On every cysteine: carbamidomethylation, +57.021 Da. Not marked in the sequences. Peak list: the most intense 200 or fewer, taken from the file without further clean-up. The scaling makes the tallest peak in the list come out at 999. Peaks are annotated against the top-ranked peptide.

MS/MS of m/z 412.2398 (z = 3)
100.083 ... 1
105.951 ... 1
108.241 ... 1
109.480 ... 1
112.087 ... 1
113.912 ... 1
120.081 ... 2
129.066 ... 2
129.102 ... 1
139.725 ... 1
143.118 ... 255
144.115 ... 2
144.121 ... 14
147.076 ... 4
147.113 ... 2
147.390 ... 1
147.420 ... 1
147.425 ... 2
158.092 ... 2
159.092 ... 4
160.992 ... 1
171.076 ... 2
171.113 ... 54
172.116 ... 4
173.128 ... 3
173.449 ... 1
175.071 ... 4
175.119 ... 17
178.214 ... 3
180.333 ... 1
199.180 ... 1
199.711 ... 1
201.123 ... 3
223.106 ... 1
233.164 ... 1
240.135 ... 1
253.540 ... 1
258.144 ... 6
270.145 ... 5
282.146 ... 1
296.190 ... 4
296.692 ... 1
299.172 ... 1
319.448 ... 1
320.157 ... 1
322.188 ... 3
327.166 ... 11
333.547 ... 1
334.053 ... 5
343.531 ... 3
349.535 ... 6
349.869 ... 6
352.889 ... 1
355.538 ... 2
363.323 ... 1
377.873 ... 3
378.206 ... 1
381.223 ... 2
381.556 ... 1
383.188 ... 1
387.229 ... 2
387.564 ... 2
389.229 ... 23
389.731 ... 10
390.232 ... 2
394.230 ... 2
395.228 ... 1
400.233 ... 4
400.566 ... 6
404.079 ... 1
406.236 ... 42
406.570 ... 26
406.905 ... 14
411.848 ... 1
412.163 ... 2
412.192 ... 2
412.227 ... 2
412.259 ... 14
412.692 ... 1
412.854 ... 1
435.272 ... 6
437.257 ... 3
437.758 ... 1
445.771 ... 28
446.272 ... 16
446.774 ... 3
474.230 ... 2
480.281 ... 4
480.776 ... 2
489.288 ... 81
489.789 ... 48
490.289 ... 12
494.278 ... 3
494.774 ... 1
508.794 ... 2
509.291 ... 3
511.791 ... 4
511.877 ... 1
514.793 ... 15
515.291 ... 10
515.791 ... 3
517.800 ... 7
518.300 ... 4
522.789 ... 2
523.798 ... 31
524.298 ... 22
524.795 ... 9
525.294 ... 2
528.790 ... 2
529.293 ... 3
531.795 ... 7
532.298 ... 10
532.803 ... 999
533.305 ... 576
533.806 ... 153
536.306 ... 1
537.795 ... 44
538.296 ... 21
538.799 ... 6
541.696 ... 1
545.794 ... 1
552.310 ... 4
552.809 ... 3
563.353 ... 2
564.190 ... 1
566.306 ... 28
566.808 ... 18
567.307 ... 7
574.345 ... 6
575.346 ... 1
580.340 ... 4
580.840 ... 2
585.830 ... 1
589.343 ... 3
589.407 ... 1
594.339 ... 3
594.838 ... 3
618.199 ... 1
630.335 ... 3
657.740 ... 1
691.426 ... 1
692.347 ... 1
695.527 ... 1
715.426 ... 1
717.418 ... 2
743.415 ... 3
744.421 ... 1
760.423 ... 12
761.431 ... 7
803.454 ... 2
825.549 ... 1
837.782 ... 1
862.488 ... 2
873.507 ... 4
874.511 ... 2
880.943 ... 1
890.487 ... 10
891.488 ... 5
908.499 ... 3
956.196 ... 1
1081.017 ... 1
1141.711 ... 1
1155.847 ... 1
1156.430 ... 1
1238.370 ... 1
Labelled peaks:
y(1) +R: 175.12
y(2) +F: 322.19
y(3) +L: 435.27
y(4) 2+ +R: 296.19
y(5) 2+ +W: 389.23
y(6) 2+ +L: 445.77
y(7) 2+ +S: 489.29
y(8) 2+ +S: 532.80
y(8) 3+: 355.54
y(9) 2+ +L: 589.34
b(2) +GL: 171.11
b(3) +S: 258.14
y(1)-NH3: 158.09
y(4)-NH3: 574.35
y(5)-NH3: 760.42
y(6)-NH3: 873.51
y(6)-NH3 2+: 437.26
y(7)-H2O 2+: 480.28
y(7)-NH3 2+: 480.78
y(8)-H2O 2+: 523.80
y(9)-H2O 2+: 580.34
b(3)-H2O: 240.14
b(4)-H2O: 327.17
a(2): 143.12
precursor-H2O 3+: 406.24
int. SS-CO: 147.08
int. LS-CO: 173.13
int. SS: 175.07
int. LS: 201.12
imm. R-NH3: 112.09
imm. F: 120.08
imm. W: 159.09
a(2) M+1: 144.12
b(2) M+1: 172.12
y(4) 2+ M+1: 296.69
y(5) 2+ M+1: 389.73
y(5) 2+ M+2: 390.23
precursor-H2O 3+ M+1: 406.57
precursor-H2O 3+ M+2: 406.91
y(6)-NH3 2+ M+1: 437.76
y(6) 2+ M+1: 446.27
y(6) 2+ M+2: 446.77
y(7) 2+ M+1: 489.79
y(7) 2+ M+2: 490.29
y(8)-H2O 2+ M+1: 524.30
y(8)-H2O 2+ M+2: 524.80
y(8)-H2O 2+ M+3: 525.29
y(8) 2+ M+1: 533.31
y(8) 2+ M+2: 533.81
y(4)-NH3 M+1: 575.35
y(9)-H2O 2+ M+1: 580.84
y(5)-NH3 M+1: 761.43
y(6)-NH3 M+1: 874.51
Rank 1: GLSSLWRLFR - near certain, 99%
PTMs: none
Monoisotopic mass: 1233.6982 Da
Precursor error: -0.5 ppm
Explained intensity: 87%
Cleavages seen: 9 of 9
Measured neutral mass: 1233.698 Da
Order taken from the database: none

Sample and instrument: Conditions of this sample: run type: standard. Method used for fragmentation: HCD. Source: synthetic peptides.